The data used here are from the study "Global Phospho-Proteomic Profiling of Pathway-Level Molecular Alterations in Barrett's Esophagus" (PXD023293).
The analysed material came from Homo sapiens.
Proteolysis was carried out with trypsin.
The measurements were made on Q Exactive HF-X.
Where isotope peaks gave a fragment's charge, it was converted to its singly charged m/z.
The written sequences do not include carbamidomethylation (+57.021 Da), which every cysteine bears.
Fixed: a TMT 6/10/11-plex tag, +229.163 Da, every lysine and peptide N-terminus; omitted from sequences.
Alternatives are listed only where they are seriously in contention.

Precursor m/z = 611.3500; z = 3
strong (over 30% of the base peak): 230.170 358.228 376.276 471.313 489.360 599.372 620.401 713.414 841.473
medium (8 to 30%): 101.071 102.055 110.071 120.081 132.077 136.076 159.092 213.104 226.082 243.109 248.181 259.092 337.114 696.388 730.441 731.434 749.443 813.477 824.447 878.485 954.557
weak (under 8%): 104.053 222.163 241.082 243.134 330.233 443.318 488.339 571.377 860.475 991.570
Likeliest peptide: QIQNQLEEMLK
Conf.: 99%
Other possibilities: none
Modifications: only the fixed ones
Formula: C74[13C]8H140N18[15N]2O24S
Precursor mass error: +0.1 ppm
Explained intensity: 85%
Source protein: BAR/IMD domain-containing adapter protein 2 (BAIAP2, Q9UQB8)
Position in protein: 85-95
Organism: Homo sapiens
Observed mass: 1831.028 Da
Order taken from the database: none
Peak assignments:
- 376.276: y1
- 841.473: b5
- 599.372: b3
- 489.360: y2
- 471.313: b2
- 230.170: cleaved tag
- 713.414: b4
- 358.228: b1
- 620.401: y3
- 749.443: y4
- 878.485: y5
- 243.109: int. QN
- 101.071: Imm-Q
- 259.092: int. EE
- 813.477: a5
- 824.447: b5-NH3
- 954.557: b6
- 731.434: y4-H2O
- 102.055: Imm-E
- 696.388: b4-NH3
- 860.475: y5-H2O
- 243.134: int. LE
- 571.377: a3
- 104.053: Imm-M
- 241.082: int. EE-H2O
- 443.318: a2
- 991.570: y6
- 330.233: a1